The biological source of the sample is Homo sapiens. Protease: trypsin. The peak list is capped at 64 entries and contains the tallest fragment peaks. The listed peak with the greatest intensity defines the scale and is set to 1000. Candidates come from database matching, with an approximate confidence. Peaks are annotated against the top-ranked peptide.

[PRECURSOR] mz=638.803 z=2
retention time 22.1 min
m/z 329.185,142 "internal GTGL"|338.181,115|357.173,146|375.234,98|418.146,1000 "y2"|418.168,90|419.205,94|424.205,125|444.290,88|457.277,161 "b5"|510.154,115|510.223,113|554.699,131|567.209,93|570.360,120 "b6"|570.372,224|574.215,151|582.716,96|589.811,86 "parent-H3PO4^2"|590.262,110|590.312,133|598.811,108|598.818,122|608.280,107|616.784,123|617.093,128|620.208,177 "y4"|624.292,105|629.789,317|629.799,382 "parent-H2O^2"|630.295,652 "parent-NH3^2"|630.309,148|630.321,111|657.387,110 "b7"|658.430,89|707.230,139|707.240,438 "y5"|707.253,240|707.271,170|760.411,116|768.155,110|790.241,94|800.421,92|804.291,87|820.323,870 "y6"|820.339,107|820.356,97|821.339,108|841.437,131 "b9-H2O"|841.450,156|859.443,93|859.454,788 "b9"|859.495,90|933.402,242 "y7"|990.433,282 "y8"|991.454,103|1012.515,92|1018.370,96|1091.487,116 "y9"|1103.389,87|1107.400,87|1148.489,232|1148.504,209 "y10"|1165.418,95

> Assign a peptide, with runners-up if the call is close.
{"KGTGLLSSDY[+79.9663]R": "99%"}

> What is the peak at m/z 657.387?
For m/z 657.387, the assignment is b7: the first 7 residues (KGTGLLS), charge 1+.

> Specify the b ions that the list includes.
b5, b6, b7 and b9.

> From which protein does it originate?
Zinc finger CCCH-type antiviral protein 1 (ZC3HAV1, Q7Z2W4), residues 401 to 411.